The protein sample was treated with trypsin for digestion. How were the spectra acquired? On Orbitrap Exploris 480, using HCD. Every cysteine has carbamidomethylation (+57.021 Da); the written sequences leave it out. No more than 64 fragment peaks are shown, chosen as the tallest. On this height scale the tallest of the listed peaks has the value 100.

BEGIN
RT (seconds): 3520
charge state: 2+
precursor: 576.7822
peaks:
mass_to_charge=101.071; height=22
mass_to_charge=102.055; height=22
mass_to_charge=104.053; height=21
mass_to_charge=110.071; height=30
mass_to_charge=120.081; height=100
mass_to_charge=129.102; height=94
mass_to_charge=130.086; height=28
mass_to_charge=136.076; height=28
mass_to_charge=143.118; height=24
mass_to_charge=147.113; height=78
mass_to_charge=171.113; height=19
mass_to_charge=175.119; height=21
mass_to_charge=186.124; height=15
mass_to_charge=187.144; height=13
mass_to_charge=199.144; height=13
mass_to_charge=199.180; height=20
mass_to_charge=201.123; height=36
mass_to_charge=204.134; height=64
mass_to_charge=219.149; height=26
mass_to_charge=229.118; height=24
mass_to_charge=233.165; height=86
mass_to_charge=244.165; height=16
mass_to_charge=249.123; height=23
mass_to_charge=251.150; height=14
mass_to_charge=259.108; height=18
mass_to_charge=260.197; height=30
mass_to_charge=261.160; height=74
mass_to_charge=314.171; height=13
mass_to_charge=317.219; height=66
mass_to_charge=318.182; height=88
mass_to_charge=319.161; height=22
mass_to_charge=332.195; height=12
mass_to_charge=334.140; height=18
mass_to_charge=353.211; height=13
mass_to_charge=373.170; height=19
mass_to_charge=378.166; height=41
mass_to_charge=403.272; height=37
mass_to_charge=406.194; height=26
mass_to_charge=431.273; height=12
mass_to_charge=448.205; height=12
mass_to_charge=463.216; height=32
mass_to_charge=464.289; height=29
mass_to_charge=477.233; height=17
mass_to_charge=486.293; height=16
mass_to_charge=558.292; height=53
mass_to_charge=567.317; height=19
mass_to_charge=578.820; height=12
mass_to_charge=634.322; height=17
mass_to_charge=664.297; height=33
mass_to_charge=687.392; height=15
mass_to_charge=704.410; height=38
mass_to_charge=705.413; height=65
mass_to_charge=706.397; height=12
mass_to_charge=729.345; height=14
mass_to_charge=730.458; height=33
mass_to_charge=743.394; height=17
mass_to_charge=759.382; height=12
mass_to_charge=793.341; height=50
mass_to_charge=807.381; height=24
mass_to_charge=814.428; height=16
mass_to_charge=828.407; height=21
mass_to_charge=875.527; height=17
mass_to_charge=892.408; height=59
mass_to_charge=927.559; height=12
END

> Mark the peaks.
mz,ion
147.113,y1 +K
244.165,y2 +P
664.297,y6
793.341,y7 +E
892.408,y8 +V
261.160,b2 +LF
129.102,y1-H2O
130.086,y1-NH3
729.345,y7-CH4SO
828.407,y8-CH4SO
233.165,a2
102.055,immonium E
104.053,immonium M
120.081,immonium F

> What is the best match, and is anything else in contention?
- LFVEGDM[Oxidation]TPK (99%)

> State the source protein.
DUF1573 domain-containing protein (BILFYP9_01973, A0A6N2UD99, Bacteroides intestinalis), residues 119 to 128; number of other genes with the same peptide: 2.